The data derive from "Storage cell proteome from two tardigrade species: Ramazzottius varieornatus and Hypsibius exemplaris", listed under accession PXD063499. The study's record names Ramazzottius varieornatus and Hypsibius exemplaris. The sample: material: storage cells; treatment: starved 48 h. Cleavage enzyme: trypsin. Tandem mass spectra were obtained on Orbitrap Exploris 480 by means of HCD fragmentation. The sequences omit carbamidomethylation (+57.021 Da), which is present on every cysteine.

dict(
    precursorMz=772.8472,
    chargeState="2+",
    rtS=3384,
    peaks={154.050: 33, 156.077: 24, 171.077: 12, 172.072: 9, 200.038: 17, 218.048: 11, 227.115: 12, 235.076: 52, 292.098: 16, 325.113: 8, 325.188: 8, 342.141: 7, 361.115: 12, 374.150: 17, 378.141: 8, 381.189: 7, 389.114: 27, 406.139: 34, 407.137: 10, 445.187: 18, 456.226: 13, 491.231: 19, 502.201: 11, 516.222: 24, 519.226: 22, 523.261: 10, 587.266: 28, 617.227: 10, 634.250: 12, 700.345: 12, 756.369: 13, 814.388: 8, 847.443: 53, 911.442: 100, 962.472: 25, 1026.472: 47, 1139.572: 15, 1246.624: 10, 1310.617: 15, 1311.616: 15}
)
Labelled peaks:
ion	m/z
y1	156.08
b2-CH4SO	171.08
internal GN	172.07
y2	227.12
b2	235.08
b3	292.10
internal PNL	325.19
b4-CH4SO	342.14
y3	374.15
y4-CH4SO	381.19
b4-NH3	389.11
b4	406.14
y4	445.19
y9^2+	456.23
a5	491.23
b5-NH3	502.20
y5	516.22
b5	519.23
y6-CH4SO	523.26
y6	587.27
b6-NH3	617.23
b6	634.25
y7	700.35
y8	814.39
y9-CH4SO	847.44
y9	911.44
y10-CH4SO	962.47
y10	1026.47
y13-CH4SO	1246.62
y13	1310.62
y13 isotope	1311.62
Likeliest peptide: SM[+15.9949]GNIDPNLAAAM[+15.9949]AH (99%)
Mods: oxidation on M2 and oxidation on M13
Molecular formula: C62H101N19O23S2
Error: +2.5 ppm
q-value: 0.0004
Protein's organism: Hypsibius exemplaris
Neutral mass: 1543.680 Da